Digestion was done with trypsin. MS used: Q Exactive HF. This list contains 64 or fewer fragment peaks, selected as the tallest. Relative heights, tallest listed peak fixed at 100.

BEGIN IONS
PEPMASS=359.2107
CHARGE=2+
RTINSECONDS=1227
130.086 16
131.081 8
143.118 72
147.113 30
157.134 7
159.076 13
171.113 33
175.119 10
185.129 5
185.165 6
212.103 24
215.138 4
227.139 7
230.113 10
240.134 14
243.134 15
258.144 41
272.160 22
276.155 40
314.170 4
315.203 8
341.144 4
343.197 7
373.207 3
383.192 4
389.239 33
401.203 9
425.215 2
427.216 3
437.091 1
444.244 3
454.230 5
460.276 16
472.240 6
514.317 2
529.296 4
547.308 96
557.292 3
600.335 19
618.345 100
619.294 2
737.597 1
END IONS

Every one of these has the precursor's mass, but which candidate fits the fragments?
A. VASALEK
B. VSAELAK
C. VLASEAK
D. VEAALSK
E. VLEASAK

A: VASALEK. Matching b and y ions: 8 for A, 4 for B, 2 for C, 2 for D and 2 for E.

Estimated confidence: very high
Interpreted peaks:
y1-NH3	130.086
AS-CO internal	131.081
a2	143.118
y1	147.113
AL-CO internal	157.134
AS internal	159.076
b2	171.113
AL internal	185.129
ASA-H2O internal	212.103
LE-CO internal	215.138
ASA internal	230.113
b3-H2O	240.134
LE internal	243.134
b3	258.144
SAL internal	272.160
y2	276.155
ALE internal	314.170
ASAL internal	343.197
y3	389.239
SALE internal	401.203
y4	460.276
y5-H2O	529.296
y5	547.308
y6-H2O	600.335
y6	618.345